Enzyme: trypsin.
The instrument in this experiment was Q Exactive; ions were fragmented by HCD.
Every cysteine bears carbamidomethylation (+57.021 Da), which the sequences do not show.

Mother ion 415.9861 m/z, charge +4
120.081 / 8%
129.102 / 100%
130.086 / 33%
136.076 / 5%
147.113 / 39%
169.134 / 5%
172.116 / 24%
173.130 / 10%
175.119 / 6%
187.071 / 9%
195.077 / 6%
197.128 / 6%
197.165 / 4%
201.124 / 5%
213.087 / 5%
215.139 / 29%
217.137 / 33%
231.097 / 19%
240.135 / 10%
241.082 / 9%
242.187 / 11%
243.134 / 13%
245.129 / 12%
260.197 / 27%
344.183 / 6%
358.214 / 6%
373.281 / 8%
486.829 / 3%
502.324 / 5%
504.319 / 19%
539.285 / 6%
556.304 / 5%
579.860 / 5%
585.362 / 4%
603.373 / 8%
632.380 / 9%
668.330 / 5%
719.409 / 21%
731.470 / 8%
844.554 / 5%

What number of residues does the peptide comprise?
14 amino acid residues.

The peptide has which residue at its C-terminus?
K, that is, lysine.

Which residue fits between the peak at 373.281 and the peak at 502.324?
The spacing of 129.043 matches glutamate (E), whose residue mass is 129.043.

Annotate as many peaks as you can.
147.113  y1
260.197  y2
373.281  y3
502.324  y4
603.373  y5
731.470  y6
844.554  y7
486.829  y8^2+
579.860  y10^2+
245.129  b2
129.102  y1-H2O
130.086  y1-NH3
242.187  y2-H2O
585.362  y5-H2O
217.137  a2
344.183  int(TEI)

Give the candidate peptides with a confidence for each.
MLEEGEKLKTEILK (prob. 0.99)

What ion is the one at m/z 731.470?
m/z 731.470 = y6; the last 6 residues (KTEILK), charge 1+.

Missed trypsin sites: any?
Cleavage was missed after K7 and K9, for a total of 2.